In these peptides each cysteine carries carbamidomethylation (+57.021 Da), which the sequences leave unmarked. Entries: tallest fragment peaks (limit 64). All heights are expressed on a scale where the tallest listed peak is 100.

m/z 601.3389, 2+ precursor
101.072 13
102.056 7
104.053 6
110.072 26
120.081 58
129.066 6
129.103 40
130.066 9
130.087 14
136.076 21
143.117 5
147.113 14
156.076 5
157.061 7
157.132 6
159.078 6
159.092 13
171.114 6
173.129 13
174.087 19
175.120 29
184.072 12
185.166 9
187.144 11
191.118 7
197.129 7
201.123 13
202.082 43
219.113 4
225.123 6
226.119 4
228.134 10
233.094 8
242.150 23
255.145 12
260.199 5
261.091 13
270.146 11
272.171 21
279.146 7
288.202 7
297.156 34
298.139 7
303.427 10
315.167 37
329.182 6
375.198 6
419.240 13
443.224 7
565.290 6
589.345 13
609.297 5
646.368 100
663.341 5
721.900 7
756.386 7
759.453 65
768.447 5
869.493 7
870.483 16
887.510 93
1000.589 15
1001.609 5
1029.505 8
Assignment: NSIQIGGLFPR
Confidence: 99%
PTMs: none
Formula: C54H88N16O15
Share of listed intensity explained: 66%
Backbone bonds with an ion: 8 of 10
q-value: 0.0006
Source protein: Glutamate receptor 2 (GRIA2, P42262)
Position in protein: 25-35
Taxon: Homo sapiens
Specificity: one end was not made by the enzyme
Residues the ladder does not order: N1-S2, G7-L8
What each peak is:
* 101.07 = imm(Q)
* 120.08 = imm(F)
* 143.12 = internal IG-CO
* 171.11 = internal IG
* 173.13 = internal SI-CO
* 174.09 = a2
* 175.12 = y1
* 184.07 = b2-H2O
* 201.12 = internal SI
* 202.08 = b2
* 228.13 = internal IGG
* 242.15 = internal IQ
* 255.15 = y2-NH3
* 272.17 = y2
* 297.16 = b3-H2O
* 298.14 = b3-NH3
* 315.17 = b3
* 329.18 = internal SIQ
* 419.24 = y3
* 443.22 = b4
* 589.35 = y5
* 646.37 = y6
* 759.45 = y7
* 870.48 = y8-NH3
* 887.51 = y8
* 1000.59 = y9

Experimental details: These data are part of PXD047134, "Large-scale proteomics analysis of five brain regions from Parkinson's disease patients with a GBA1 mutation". Taxonomy: Homo sapiens. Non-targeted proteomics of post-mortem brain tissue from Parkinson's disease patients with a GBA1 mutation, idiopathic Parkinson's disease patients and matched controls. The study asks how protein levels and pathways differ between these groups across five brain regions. Sample details: material: brain tissue; clinical group: idiopathic Parkinson's disease. Proteins were digested with trypsin. MS instrument: Q Exactive HF | fragmentation: HCD.